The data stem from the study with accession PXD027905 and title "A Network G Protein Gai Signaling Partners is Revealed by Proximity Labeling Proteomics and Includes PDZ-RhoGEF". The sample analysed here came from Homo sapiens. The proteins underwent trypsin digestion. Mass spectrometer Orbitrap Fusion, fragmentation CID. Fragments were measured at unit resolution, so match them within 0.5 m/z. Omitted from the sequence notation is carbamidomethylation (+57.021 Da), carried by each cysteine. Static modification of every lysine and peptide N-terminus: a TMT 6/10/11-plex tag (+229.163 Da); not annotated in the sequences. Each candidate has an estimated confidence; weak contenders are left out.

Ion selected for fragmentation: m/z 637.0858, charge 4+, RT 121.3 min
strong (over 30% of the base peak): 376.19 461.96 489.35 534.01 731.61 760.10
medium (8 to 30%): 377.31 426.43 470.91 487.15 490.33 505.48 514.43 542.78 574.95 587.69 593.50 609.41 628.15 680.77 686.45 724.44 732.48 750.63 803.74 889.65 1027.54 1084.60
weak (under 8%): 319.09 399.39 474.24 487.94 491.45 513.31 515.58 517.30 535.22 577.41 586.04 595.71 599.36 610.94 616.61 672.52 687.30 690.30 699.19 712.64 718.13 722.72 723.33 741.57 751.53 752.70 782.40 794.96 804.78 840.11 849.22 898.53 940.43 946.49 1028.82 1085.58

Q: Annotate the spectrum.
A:
376.19	y_1
489.35	y_2
750.63	y_4
574.95	y_8^2
731.61	y_11^2
760.10	y_12^2
803.74	y_13^2
782.40	b_6
940.43	b_8
470.91	b_8^2
1027.54	b_9
514.43	b_9^2
1084.60	b_10
542.78	b_10^2
898.53	b_17^2
534.01	b_10-H2O^2
889.65	b_17-H2O^2
377.31	y_1 13C
490.33	y_2 13C
751.53	y_4 13C

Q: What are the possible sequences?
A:
- PGPTAESASGPSEDPSVNFLK (99%)

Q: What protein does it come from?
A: Sequestosome-1 (SQSTM1, Q13501), residues 218 to 238.

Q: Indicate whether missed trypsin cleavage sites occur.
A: No site was missed.

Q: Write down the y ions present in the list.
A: y1, y2, y4, y8, y11, y12 and y13.